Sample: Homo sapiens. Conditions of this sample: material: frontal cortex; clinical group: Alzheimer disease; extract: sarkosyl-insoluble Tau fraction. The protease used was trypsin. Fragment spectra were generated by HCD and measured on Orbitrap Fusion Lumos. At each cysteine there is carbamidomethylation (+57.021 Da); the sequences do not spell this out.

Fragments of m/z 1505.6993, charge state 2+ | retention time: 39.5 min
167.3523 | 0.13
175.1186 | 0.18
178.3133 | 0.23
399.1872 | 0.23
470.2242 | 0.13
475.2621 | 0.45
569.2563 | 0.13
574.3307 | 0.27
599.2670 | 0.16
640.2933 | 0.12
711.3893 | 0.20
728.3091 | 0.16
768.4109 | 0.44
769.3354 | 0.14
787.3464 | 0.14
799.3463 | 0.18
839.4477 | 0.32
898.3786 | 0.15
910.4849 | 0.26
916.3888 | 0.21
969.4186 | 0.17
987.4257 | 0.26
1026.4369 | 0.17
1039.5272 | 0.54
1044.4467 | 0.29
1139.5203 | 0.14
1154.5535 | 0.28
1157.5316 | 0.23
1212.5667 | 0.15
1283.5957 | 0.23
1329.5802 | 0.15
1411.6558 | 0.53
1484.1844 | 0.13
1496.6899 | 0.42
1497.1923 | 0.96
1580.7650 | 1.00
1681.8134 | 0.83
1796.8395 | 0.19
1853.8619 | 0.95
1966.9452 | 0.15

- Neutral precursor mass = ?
  3009.384 Da, obtained as 2 × (m/z − 1.00728).

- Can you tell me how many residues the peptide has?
  Number of residues: 30.

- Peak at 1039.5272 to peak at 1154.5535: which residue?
  The difference is 115.0263, which corresponds to aspartate (D), residue mass 115.0269.

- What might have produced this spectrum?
  STPTAEAEEAGIGDTPSLEDEAAGHVTQAR (prob. 0.99)

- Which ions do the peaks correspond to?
  175.12: y1, 399.19: internal-PTAE, 470.22: internal-PTAEA, 475.26: y4, 569.26: b6-H2O, 574.33: y5, 599.27: internal-PTAEAE, 640.29: b7-H2O, 711.39: y6, 768.41: y7, 769.34: b8-H2O, 787.35: b8, 839.45: y8, 898.38: b9-H2O, 910.48: y9, 916.39: b9, 969.42: b10-H2O, 987.43: b10, 1026.44: b11-H2O, 1039.53: y10, 1044.45: b11, 1139.52: b12-H2O, 1154.55: y11, 1157.53: b12, 1212.57: y24^2, 1283.60: y12, 1329.58: b14, 1411.66: y28^2, 1496.69: prec-H2O^2, 1497.19: prec-NH3^2, 1580.77: y15, 1681.81: y16, 1796.84: y17, 1853.86: y18, 1966.95: y19

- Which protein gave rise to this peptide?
  Isoform Tau-B of Microtubule-associated protein tau (MAPT, P10636-4), residues 68 to 97.

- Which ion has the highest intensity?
  The m/z 1580.7650 peak is y15, meaning the last 15 residues (PSLEDEAAGHVTQAR), charge 1+.